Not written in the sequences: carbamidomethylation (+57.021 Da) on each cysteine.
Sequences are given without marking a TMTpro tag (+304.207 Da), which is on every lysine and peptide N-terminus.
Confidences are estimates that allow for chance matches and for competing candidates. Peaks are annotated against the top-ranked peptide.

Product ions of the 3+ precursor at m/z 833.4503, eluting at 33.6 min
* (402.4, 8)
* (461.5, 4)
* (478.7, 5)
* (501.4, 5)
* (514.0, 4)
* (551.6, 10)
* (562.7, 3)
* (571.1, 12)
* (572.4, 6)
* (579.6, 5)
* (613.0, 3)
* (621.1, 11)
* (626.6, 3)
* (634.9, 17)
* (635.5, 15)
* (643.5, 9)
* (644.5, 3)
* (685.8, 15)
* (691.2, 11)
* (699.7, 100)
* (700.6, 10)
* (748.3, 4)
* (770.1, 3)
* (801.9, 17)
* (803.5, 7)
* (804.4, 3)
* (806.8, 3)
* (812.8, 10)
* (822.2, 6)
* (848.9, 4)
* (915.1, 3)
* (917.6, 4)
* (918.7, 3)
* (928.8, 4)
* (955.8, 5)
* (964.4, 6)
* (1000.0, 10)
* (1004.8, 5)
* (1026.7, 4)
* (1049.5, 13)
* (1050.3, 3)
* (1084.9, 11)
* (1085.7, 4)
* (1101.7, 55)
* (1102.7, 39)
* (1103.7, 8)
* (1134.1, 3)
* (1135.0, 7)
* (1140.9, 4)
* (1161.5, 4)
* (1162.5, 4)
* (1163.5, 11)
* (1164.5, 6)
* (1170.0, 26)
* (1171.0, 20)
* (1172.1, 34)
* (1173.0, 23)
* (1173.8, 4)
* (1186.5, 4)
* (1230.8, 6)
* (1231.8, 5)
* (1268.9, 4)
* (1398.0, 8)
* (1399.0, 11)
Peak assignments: y4+ 402.4 | b1+ 461.5 | b6++ 478.7 | y5+ 501.4 | b7++ 514.0 | y11++ 551.6 | b8++ 571.1 | y6+ 572.4 | b9++ 634.9 | y7+ 643.5 | y7+ M+1 644.5 | b10++ 699.7 | b11++ 748.3 | y8+ 803.5 | y8+ M+1 804.4 | y16++ 822.2 | y9+ 917.6 | y9+ M+1 918.7 | b14++ 928.8 | b6+ 955.8 | y10+ 1004.8 | b7+ 1026.7 | b17++ 1049.5 | b18++ 1084.9 | y11+ 1101.7 | y11+ M+1 1102.7 | b19++ 1134.1 | b8+ 1140.9 | y12+ 1230.8 | y12+ M+1 1231.8 | b9+ 1268.9 | b10+ 1398.0
Leading candidate: RPLQGVANQEPSNCAAVAVGR (99%)
Molecular formula: C98[13C]7H177N33[15N]2O33S
Monoisotopic mass: 2497.3144 Da
Error: +5.9 ppm
Matched intensity: 56%
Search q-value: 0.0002
Protein match: DNA-(apurinic or apyrimidinic site) endonuclease 2 (APEX2, Q9UBZ4)
Protein's organism: Homo sapiens
Precursor neutral mass: 2497.329 Da
Order not shown by the fragments: P2-G5, G20-R21

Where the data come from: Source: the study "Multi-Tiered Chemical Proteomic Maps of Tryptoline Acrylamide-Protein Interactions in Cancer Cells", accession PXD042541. The sample analysed here came from Homo sapiens. Human cancer cells treated with alkynylated stereoprobes; labelled proteins enriched and analysed by multiplexed chemoproteomic LC-MS/MS on Orbitrap Fusion/Eclipse. Conditions of this sample: strain: Ramos; material: cells. Cleaved with trypsin. These are CID spectra. Fragments were measured at unit resolution, so match them within 0.5 m/z.